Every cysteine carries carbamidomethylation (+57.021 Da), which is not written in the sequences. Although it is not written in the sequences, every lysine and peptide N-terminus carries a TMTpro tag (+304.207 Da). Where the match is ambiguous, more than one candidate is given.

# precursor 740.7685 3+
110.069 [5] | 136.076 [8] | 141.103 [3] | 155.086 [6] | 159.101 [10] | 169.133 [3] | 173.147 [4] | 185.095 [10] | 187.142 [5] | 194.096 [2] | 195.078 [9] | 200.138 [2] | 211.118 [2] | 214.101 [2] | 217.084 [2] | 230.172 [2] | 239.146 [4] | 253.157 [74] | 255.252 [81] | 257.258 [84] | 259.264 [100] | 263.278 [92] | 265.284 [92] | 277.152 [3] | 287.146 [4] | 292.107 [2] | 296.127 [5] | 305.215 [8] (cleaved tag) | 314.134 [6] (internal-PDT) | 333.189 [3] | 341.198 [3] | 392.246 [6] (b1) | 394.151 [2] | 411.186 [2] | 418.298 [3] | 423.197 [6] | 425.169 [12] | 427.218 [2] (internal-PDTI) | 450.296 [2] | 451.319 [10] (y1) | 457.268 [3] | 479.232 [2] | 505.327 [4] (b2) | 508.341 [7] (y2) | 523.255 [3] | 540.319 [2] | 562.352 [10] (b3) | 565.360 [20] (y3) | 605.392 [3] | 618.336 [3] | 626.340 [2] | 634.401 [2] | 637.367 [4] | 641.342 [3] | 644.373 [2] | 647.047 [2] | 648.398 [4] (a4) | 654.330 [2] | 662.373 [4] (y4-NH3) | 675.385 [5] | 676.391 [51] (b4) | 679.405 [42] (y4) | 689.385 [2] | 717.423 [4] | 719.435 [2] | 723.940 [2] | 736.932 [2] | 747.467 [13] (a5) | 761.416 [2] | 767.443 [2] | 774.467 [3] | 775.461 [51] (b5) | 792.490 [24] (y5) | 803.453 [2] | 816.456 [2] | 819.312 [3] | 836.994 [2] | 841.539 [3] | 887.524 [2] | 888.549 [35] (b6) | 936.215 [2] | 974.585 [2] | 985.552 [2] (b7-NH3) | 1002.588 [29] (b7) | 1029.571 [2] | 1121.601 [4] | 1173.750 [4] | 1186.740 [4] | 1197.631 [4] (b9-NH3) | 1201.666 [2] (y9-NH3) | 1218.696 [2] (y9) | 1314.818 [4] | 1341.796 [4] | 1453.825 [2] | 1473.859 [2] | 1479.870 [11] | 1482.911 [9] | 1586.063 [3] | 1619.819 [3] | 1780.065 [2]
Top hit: SLGNVINPDTIINGGK
ID confidence: 99%
Close rivals: nothing close
Precursor mass error: +3.0 ppm
Explained intensity: 30%
Bonds covered: 12 of 15
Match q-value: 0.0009
Neutral mass: 2219.284 Da
Order taken from the database: P8-I11

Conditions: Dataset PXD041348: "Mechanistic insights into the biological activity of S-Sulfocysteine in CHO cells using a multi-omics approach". Origin (species): Cricetulus griseus. Conditions of this sample: run type: fraction series; strain: CHO-K1 GS; material: cells; extract: tryptic peptides, high pH reversed-phase fraction; fraction: fraction 4. Peptides were generated by digestion with trypsin. The instrument used was timsTOF Pro.